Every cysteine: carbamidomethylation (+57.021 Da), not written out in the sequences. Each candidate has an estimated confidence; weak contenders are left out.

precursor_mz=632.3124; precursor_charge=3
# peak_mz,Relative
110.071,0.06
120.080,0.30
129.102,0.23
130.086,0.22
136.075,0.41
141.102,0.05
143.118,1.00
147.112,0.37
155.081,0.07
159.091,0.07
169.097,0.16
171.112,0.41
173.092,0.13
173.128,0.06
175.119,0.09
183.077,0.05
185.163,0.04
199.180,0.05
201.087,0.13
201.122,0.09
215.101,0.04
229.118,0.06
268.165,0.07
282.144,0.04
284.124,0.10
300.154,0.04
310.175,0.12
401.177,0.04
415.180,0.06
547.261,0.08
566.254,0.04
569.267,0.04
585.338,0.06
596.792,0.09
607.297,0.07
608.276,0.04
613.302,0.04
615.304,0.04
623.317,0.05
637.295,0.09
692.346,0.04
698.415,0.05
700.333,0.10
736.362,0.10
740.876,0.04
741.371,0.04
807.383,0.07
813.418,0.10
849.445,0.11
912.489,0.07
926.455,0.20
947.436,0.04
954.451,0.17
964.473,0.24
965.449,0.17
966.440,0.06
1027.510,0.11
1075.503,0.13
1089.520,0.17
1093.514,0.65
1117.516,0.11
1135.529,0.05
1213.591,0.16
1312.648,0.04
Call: EAVDPAVWDVISHETAR
P(correct): 99%
Modified residues: none
Molecular formula: C83H127N23O28
Theoretical neutral mass: 1893.9221 Da
Precursor mass error: -3.5 ppm
Matched intensity: 18%
Bond coverage: 12 of 16
Precursor neutral mass: 1893.915 Da
Termini: one end was not made by the enzyme
Residues the ladder does not order: E1-A2, H13-A16
Explained peaks: 110.071 -> imm. H; 159.091 -> imm. W; 173.092 -> a2; 175.119 -> y1; 183.077 -> b2-H2O; 201.087 -> b2; 282.144 -> b3-H2O; 300.154 -> b3; 415.180 -> b4; 607.297 -> y10++; 613.302 -> y5; 692.346 -> y12++; 700.333 -> y6; 740.876 -> y13++; 741.371 -> y13++ 13C; 813.418 -> y7; 912.489 -> y8; 1027.510 -> y9; 1213.591 -> y10; 1312.648 -> y11

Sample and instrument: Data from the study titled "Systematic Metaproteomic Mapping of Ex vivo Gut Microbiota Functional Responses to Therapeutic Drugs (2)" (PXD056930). Sample conditions: organism: human gut metagenome; material: feces (ex vivo cultured gut microbiota). Proteins were digested with trypsin. Run on Orbitrap Exploris 480, fragmented with HCD.